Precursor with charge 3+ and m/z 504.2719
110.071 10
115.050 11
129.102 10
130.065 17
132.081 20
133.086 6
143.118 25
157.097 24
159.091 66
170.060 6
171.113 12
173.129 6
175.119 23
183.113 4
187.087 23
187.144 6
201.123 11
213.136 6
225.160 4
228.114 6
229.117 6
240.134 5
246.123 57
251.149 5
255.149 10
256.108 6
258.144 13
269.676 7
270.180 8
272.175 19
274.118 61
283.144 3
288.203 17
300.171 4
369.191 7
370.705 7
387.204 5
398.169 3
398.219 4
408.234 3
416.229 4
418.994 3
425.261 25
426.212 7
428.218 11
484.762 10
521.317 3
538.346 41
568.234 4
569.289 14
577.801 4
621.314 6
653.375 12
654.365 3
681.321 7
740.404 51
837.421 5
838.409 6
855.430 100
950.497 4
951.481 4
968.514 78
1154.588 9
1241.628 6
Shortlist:
* VGLSWLDSDLHLR (prob. 99%)
Chemical formula: C68H107N19O20
Calculated mass: 1509.7940 Da
Precursor error: -0.1 ppm
Intensity explained: 85%
Backbone bonds with an ion: 11 of 12
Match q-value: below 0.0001
Peak assignments:
| m/z | ion |
|---|---|
| 110.071 | immonium H |
| 129.102 | a(2) |
| 143.118 | internal GL-CO |
| 157.097 | b(2) |
| 159.091 | immonium W |
| 171.113 | internal GL |
| 173.129 | internal LS-CO |
| 175.119 | y(1) |
| 183.113 | internal LS-H2O |
| 201.123 | internal LS |
| 213.136 | y(3)^2 |
| 229.117 | internal LD |
| 240.134 | internal GLS-H2O |
| 246.123 | internal SW-CO |
| 251.149 | internal LH |
| 256.108 | internal SW-H2O |
| 258.144 | internal GLS |
| 269.676 | y(4)^2 |
| 270.180 | b(3) |
| 272.175 | internal WL-CO |
| 274.118 | internal SW |
| 288.203 | y(2) |
| 300.171 | internal WL |
| 369.191 | internal LSW-H2O |
| 370.705 | y(6)^2 |
| 387.204 | internal LSW |
| 408.234 | y(3)-NH3 |
| 425.261 | y(3) |
| 428.218 | y(7)^2 |
| 484.762 | y(8)^2 |
| 521.317 | y(4)-NH3 |
| 538.346 | y(4) |
| 569.289 | y(9)-NH3^2 |
| 577.801 | y(9)^2 |
| 621.314 | y(10)^2 |
| 653.375 | y(5) |
| 740.404 | y(6) |
| 837.421 | y(7)-H2O |
| 838.409 | y(7)-NH3 |
| 855.430 | y(7) |
| 950.497 | y(8)-H2O |
| 951.481 | y(8)-NH3 |
| 968.514 | y(8) |
| 1154.588 | y(9) |
| 1241.628 | y(10) |

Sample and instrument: Species sampled: Drosophila melanogaster. The proteins were cleaved with trypsin. Note that the data were acquired on Q Exactive with HCD fragmentation.